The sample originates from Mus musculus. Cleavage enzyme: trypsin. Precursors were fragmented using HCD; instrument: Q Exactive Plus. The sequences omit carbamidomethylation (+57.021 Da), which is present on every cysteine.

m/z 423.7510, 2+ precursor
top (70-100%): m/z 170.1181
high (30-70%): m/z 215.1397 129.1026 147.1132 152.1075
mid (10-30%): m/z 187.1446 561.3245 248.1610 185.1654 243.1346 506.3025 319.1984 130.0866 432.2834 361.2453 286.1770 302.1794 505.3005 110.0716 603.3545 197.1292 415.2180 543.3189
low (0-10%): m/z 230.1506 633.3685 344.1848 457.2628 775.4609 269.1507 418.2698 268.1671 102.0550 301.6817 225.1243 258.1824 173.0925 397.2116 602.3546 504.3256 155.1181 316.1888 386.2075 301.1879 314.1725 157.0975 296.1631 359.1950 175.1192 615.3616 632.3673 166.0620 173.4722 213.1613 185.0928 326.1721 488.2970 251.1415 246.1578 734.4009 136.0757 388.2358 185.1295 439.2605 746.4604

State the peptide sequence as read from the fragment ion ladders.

From precursor m/z 423.7510 and charge 2+, the neutral mass comes to 845.487 Da.

From the C-terminus, the y series, with water plus one proton (19.018) as its origin:
y1 147.1132: +128.0954 = K
y2 248.1610: +101.0478 = T
y3 319.1984: +71.0374 = A
y4 432.2834: +113.0850 = L/I
y5 561.3245: +129.0411 = E
y(n) 775.4609: +214.1364 = a gap consistent with L/I + T
Difference between MH+ and the last y ion: 71.03 = A

b ladder as read from the N-terminus, with a proton (1.007) as the base:
b(n) 286.1770: +285.1697 = residues not identified by this step
b(n) 415.2180: +129.0410 = E

Together the steps give A[214.1364]ELATK, with each open stretch written as its mass. L = Leu or Ile.

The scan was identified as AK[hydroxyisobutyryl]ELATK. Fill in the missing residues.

214.1364 Da is K[hydroxyisobutyryl], whose residues add up to 214.132.
Peptide mass: 845.486 Da (calculated).

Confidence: 90%
Annotation: 129.1026 y1-18, 147.1132 y1, 561.3245 y5, 248.1610 y2, 319.1984 y3, 130.0866 y1-17, 432.2834 y4, 286.1770 b2, 415.2180 b3, 543.3189 y5-18, 230.1506 y2-18, 775.4609 y6, 269.1507 b2-17, 268.1671 b2-18, 102.0550 imm. E, 258.1824 a2, 397.2116 b3-18, 301.1879 y3-18, 314.1725 int(ELA), 296.1631 int(ELA-18), 388.2358 y6(2+)